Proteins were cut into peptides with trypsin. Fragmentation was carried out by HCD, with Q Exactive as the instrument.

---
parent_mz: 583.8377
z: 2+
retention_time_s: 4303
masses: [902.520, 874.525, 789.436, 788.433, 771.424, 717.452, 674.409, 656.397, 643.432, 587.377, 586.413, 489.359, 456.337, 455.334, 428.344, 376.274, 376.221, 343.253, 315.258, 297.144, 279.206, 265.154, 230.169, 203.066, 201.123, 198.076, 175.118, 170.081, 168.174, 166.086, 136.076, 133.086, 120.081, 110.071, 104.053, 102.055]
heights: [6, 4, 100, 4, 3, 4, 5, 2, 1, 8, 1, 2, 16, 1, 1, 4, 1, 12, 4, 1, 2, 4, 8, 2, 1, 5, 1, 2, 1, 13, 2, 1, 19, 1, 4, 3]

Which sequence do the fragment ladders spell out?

Neutral mass 1165.661 Da (precursor m/z 583.8377, 2+).

b ladder from the N-terminus, baseline proton = 1.007:
b1 343.253: +342.246 = L/I with the terminal +229.16
b2 456.337: +113.084 = L/I
b3 587.377: +131.040 = M
b4 674.409: +87.032 = S
b5 789.436: +115.027 = D
b6 902.520: +113.084 = L/I
Interval from the last b ion to the full peptide (MH+ less H2O): 246.14 = maybe F + V; order not shown

Combined: (+229.16)-LLMSDL<246.14>. These steps give only the mass of each gap. Each L may be isoleucine.

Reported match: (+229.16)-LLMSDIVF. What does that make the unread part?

Gap 246.14 -> VF (246.137)
Total: 1165.662 Da calculated, 1165.661 Da from the precursor.

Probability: 99%
Interpreted peaks: immonium M at 104.053, immonium F at 120.081, y(1) at 166.086, SD internal at 203.066, intact tag at 230.169, y(2) at 265.154, a(1) at 315.258, b(1) at 343.253, a(2) at 428.344, b(2) at 456.337, b(3) at 587.377, b(4)-H2O at 656.397, b(4) at 674.409, b(5)-H2O at 771.424, b(5) at 789.436, a(6) at 874.525, b(6) at 902.520